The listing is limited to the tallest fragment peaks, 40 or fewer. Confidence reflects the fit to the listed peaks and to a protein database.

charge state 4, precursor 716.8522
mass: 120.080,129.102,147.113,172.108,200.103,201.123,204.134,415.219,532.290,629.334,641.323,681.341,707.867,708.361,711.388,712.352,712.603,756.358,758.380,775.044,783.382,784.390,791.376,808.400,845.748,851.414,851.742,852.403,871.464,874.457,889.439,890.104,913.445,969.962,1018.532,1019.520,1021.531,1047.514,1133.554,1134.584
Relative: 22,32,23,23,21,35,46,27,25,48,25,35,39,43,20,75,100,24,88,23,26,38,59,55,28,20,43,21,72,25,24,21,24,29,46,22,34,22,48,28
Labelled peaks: 147.113 (y1), 204.134 (y2), 641.323 (y11(2+)), 791.376 (y14(2+)), 808.400 (y22(3+)), 851.414 (y23(3+)), 200.103 (b2), 129.102 (y1-H2O), 783.382 (b15-H2O(2+)), 172.108 (a2), 712.352 (precursor-H2O(4+)), 712.603 (precursor-NH3(4+)), 415.219 (internal AIET), 120.080 (imm(F)), 851.742 (y23(3+) 13C)
First choice: QAIETANKADQLANDTENSLKEFEGK, fairly high, 90%
Calculated monoisotopic mass: 2863.3836 Da
Explained intensity: 41%
Measured neutral mass: 2863.380 Da

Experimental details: Sample details: organism: Saccharomyces cerevisiae. Digestion: trypsin. Fragmentation | HCD.